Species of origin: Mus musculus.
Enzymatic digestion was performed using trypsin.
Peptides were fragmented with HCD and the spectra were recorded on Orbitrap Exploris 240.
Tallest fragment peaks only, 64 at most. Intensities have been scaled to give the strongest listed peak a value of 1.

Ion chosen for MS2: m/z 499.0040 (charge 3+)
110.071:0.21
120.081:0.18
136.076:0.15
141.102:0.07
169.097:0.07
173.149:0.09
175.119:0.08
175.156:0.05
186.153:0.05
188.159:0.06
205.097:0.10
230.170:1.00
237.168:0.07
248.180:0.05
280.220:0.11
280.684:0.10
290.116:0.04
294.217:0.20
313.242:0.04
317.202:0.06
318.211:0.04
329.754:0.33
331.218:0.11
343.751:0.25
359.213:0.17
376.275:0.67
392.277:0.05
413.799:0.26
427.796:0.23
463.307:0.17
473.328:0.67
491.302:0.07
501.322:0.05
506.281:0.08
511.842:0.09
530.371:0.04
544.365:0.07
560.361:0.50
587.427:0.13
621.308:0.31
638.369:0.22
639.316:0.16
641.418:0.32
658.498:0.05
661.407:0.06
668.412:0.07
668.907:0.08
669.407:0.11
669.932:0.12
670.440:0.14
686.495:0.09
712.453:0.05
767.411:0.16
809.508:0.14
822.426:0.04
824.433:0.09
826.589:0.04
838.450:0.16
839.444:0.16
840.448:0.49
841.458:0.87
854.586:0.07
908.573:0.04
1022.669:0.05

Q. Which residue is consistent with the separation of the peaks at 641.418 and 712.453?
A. The residue matching the gap of 71.035 is alanine (A), residue mass 71.037.

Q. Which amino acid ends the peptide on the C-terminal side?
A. The residue is lysine (K).

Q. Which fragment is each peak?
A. {"intact tag": 230.170, "y2^2+": 237.168, "b1^2+": 294.217, "b2^2+": 343.751, "y1": 376.275, "b3^2+": 392.277, "b4^2+": 427.796, "y2": 473.328, "b6^2+": 511.842, "y3": 544.365, "b1": 587.427, "y4": 641.418, "a2": 658.498, "b2": 686.495, "y5": 712.453, "y6": 809.508, "a4": 826.589, "b4": 854.586, "y7": 908.573, "b6": 1022.669}

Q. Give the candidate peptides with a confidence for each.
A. [TMT6plex]-K[TMT6plex]VPAPAPK[TMT6plex]
Posterior probability: 99%

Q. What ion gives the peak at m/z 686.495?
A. m/z 686.495 is assigned as b2, that is, the first 2 residues (KV), charge 1+.

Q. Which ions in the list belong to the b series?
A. b1, b2, b3, b4 and b6.

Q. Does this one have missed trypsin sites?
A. Missed sites: 1, after K1.

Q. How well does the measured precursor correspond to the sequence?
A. The theoretical value, m/z 499.0040, yields a relative error of 0.0 ppm.